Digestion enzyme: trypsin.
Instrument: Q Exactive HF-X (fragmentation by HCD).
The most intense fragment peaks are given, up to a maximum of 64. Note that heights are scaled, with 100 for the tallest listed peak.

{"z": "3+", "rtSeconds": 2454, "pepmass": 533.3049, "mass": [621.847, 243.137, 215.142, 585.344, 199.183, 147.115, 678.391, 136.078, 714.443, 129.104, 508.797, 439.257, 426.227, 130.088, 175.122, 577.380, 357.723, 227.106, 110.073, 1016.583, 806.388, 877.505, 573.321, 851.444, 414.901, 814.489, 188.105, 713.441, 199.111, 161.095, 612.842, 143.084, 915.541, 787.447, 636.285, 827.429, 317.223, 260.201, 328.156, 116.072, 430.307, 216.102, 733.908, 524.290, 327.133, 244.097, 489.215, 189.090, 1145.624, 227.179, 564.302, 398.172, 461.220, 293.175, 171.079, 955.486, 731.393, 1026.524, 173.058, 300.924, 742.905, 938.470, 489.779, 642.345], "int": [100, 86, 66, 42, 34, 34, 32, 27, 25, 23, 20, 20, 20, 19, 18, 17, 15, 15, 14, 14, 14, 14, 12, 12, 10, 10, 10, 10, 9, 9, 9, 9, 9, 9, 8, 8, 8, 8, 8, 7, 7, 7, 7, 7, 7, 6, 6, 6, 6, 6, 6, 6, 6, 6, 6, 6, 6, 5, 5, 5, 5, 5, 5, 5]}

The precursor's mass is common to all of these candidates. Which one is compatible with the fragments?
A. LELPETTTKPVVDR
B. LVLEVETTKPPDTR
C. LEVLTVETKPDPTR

Option A, LELPETTTKPVVDR.

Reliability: 0.99
Fragment matches: 175.122 = y1 | 585.344 = y5 | 293.175 = y5^2 | 713.441 = y6 | 814.489 = y7 | 915.541 = y8 | 1016.583 = y9 | 508.797 = y9^2 | 1145.624 = y10 | 573.321 = y10^2 | 621.847 = y11^2 | 414.901 = y11^3 | 678.391 = y12^2 | 742.905 = y13^2 | 243.137 = b2 | 612.842 = y11-18^2 | 733.908 = y13-18^2 | 215.142 = a2 | 199.111 = int(PE-28) | 227.106 = int(PE) | 328.156 = int(PET)
Probably co-isolated: STYHFIGIK, 2+, precursor 533.30. Ions: 147.115 = y1 | 189.090 = b2 | 260.201 = y2 | 317.223 = y3 | 430.307 = y4 | 489.215 = b4 | 577.380 = y5 | 636.285 = b5 | 714.443 = y6 | 877.505 = y7